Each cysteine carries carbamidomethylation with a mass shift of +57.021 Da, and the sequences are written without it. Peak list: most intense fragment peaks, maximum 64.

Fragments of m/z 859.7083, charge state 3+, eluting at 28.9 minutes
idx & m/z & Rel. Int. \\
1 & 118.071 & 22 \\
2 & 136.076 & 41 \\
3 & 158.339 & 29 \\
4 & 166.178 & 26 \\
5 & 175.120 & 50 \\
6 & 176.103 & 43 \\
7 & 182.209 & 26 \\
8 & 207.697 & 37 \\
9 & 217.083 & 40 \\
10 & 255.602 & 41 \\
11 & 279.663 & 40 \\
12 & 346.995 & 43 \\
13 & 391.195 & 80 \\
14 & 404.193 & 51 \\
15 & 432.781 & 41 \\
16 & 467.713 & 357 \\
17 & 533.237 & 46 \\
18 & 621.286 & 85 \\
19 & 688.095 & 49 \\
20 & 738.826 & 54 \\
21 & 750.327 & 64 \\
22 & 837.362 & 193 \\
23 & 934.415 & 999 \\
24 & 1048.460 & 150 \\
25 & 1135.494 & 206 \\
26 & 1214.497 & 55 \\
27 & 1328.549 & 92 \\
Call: GPNYTSGYGTNSELSNPSETESER selected as M+1, probability 0.90
Chemical formula: C105H158N30O46; Cleavages seen: 10 of 23; Source protein: RNA-binding protein FXR1 (FXR1, P51114); Position in protein: 392-415; Residues the ladder does not order: G1-T5, S6-E13, T20-E21, S22-E23
Peak assignments: 136.076 = imm. Y, 175.120 = y1, 217.083 = internal-SE, 391.195 = y3, 467.713 = y8++, 533.237 = b5, 621.286 = y5, 750.327 = y6, 837.362 = y7, 934.415 = y8, 1048.460 = y9, 1135.494 = y10, 1328.549 = b13

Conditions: Organism(s): Homo sapiens. Digestion of the proteins employed trypsin. The spectra were recorded with HCD fragmentation.